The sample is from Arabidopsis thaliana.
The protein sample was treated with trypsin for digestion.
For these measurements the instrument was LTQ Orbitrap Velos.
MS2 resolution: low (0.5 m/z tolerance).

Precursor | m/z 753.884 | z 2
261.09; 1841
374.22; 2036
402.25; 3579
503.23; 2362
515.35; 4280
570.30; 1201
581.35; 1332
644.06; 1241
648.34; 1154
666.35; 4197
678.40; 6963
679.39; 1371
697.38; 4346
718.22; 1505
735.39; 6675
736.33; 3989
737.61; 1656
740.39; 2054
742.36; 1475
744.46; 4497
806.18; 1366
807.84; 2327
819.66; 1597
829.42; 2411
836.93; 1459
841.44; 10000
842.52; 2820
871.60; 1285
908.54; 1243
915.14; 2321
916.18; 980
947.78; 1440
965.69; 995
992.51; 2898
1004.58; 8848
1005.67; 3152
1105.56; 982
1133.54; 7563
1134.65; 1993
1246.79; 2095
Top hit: (ac)-AFLEYYYLNLR (85%); else other (15%)
Molecular formula: C74H103N15O19; Theoretical neutral mass: 1505.7555 Da; Backbone bonds with an ion: 8 of 10
Peaks accounted for: b2 261.09 | b3 374.22 | y3 402.25 | b4 503.23 | y4 515.35 | b5-H2O 648.34 | b5 666.35 | y5 678.40 | y5 isotope 679.39 | y10++ 697.38 | p-H2O++ 744.46 | b6 829.42 | y6 841.44 | y6 isotope 842.52 | b7 992.51 | y7 1004.58 | y7 isotope 1005.67 | b8 1105.56 | y8 1133.54 | y8 isotope 1134.65 | y9 1246.79